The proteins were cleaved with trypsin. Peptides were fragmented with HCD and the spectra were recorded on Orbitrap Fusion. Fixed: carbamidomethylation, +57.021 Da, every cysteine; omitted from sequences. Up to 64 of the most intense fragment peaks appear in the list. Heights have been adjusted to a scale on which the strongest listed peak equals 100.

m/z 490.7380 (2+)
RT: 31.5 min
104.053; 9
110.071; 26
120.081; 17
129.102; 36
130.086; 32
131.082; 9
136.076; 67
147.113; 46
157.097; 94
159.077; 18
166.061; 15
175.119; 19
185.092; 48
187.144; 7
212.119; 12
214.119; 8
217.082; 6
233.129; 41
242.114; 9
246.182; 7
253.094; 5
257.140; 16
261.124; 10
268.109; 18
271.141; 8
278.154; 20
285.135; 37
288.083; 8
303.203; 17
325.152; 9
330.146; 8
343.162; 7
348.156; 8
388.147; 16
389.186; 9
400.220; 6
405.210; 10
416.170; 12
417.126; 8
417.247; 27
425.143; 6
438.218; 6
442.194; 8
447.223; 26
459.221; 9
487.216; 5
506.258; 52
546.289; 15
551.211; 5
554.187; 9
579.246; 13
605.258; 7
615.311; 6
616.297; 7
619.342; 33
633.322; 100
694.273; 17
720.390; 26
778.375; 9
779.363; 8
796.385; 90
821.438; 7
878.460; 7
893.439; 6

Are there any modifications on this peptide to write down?
Modifications to report: none.

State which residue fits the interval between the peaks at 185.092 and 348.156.
Observed difference: 163.064. Matching residue: tyrosine (Y). Residue mass: 163.063.

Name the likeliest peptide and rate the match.
  SPYSENGVK	very strong

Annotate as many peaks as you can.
[(147.113, "y1 +K"), (246.182, "y2 +V"), (303.203, "y3 +G"), (417.247, "y4 +N"), (546.289, "y5 +E"), (633.322, "y6 +S"), (796.385, "y7 +Y"), (893.439, "y8 +P"), (447.223, "y8(2+)"), (185.092, "b2 +SP"), (348.156, "b3 +Y"), (129.102, "y1-18"), (130.086, "y1-17"), (400.220, "y4-17"), (615.311, "y6-18"), (616.297, "y6-17"), (778.375, "y7-18"), (779.363, "y7-17"), (438.218, "y8-18(2+)"), (330.146, "b3-18"), (157.097, "a2"), (217.082, "internal SE"), (233.129, "internal PY-28"), (261.124, "internal PY"), (271.141, "internal NGV"), (388.147, "internal SENG"), (136.076, "imm Y")]
Looks chimeric with: TGTTITTER/2 at m/z 490.26, with b2 159.077, y1 175.119, y3 405.210, y4 506.258, y5 619.342, y6 720.390, y7 821.438, y8 878.460